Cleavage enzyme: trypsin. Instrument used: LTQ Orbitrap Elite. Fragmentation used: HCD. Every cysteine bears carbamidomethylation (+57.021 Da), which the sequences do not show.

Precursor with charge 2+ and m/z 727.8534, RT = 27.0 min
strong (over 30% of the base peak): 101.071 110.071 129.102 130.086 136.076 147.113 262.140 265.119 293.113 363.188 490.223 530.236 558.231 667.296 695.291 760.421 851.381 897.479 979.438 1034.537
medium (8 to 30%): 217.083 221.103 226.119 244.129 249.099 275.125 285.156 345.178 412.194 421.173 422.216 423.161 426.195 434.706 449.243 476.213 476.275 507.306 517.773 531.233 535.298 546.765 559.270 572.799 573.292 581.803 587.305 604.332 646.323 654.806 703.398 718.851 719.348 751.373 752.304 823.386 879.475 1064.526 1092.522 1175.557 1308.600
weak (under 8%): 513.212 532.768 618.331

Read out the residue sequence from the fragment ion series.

The precursor m/z of 727.8534 at charge 2+ translates to a neutral mass of 1453.692 Da.

y ladder, read from the C-terminal end, beginning with water plus a proton (19.018):
y1 147.113: +128.095 = K
y2 262.140: +115.027 = D
y3 363.188: +101.048 = T
y4 476.275: +113.087 = L/I
y5 604.332: +128.057 = Q
y6 703.398: +99.066 = V
y7 760.421: +57.023 = G
y8 897.479: +137.058 = H
y9 1034.537: +137.058 = H
Whole peptide (MH+) minus the last y ion: 420.16 = a gap (residues unknown)

b series, reading in from the N-terminus, initial value a proton (1.007):
b2 293.113: +292.106 = possibly E + Y (order not shown)
b3 421.173: +128.060 = Q
b4 558.231: +137.058 = H
b5 695.291: +137.060 = H
b6 752.304: +57.013 = G
b7 851.381: +99.077 = V
b8 979.438: +128.057 = Q
b9 1092.522: +113.084 = L/I
b11 1308.600: +216.078 = possibly D + T, or E + S (order not shown)
Between the last b ion and the whole peptide (MH+ - H2O): 128.09 = K

Partial sequence: [292.106 Da]QHHGVQLTDK. L stands for leucine or isoleucine, which have the same mass.

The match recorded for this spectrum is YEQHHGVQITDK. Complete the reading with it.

YE weighs 292.106, for the gap of 292.106.
Total: 1453.695 Da calculated, 1453.692 Da from the precursor.

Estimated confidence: 99%
Interpreted peaks:
363.188 → y3
897.479 → y8
262.140 → y2
490.223 → b8^2
760.421 → y7
147.113 → y1
110.071 → H immonium
129.102 → y1-18
979.438 → b8
136.076 → Y immonium
851.381 → b7
101.071 → Q immonium
667.296 → a5
695.291 → b5
130.086 → y1-17
265.119 → a2
530.236 → a4
558.231 → b4
1034.537 → y9
293.113 → b2
476.275 → y4
573.292 → y10-17^2
1092.522 → b9
719.348 → precursor-17^2
421.173 → b3
752.304 → b6
285.156 → int. GVQ
517.773 → y9^2
823.386 → a7
604.332 → y5
422.216 → int. HGVQ
646.323 → y11^2
1308.600 → b11
718.851 → precursor-18^2
244.129 → y2-18
275.125 → int. HH
449.243 → y8^2
587.305 → y5-17
572.799 → y10-18^2
546.765 → b9^2
654.806 → b11^2
1064.526 → a9
426.195 → b7^2
345.178 → y3-18
1175.557 → b10-18
581.803 → y10^2
879.475 → y8-18
217.083 → int. TD
703.398 → y6